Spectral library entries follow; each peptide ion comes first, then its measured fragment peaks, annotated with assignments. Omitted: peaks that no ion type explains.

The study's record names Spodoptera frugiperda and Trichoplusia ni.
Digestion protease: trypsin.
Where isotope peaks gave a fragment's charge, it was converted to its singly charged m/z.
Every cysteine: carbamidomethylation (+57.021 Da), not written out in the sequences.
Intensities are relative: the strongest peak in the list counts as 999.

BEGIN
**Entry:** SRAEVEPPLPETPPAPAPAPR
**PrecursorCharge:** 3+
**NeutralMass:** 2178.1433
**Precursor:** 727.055
(873.495,999) (y9)
(979.522,518) (b9)
(776.442,330) (y8)
(672.332,279) (b6)
(1200.638,273) (y12)
(951.527,270) (a9)
(608.352,184) (y6)
(1306.663,143) (b12)
(769.383,139) (b7)
(1205.619,95) (b11)
(974.543,94) (y10)
(328.151,87) (int(PET))
(1278.673,86) (a12)
(227.103,85) (int(EP))
(866.439,69) (b8)
(1288.650,55) (b12-H2O)
(1182.625,49) (y12-H2O)
(679.390,46) (y7)
(440.261,38) (y4)
(310.140,36) (int(PET-H2O))
(1507.826,35) (y15)
(199.108,33) (int(TP))
(1103.590,31) (y11)
(543.288,29) (b5)
(644.339,26) (a6)
(266.150,25) (int(PPA))
(956.526,21) (y10-H2O)
(308.197,20) (int(PPL))
(169.097,20) (int(PA))
(856.470,18) (y9-NH3)
(1177.620,16) (a11)
(300.156,16) (int(AEV))
(444.224,15) (b4)
(336.670,13) (b6(2+))
(195.113,13) (int(PP))
(367.198,12) (int(TPPA))
(1085.573,12) (y11-H2O)
(1313.726,10) (y13)
END
Posterior probability: 99%

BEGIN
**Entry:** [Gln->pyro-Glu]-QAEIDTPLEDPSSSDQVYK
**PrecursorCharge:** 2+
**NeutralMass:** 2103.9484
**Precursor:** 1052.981
(1010.480,999) (y9)
(1464.700,560) (y13)
(1125.507,331) (y10)
(217.082,283) (int(DT))
(641.283,280) (b6)
(455.215,226) (int(PLED))
(1254.570,181) (y11)
(312.119,169) (b3)
(397.209,167) (a4)
(425.203,92) (b4)
(183.149,91) (int(PL-CO))
(310.177,87) (y2)
(211.145,70) (int(PL))
(330.166,60) (int(IDT))
(739.365,59) (y6)
(826.402,55) (y7)
(340.189,53) (int(PLE))
(732.852,52) (y13(2+))
END
Posterior probability: 99%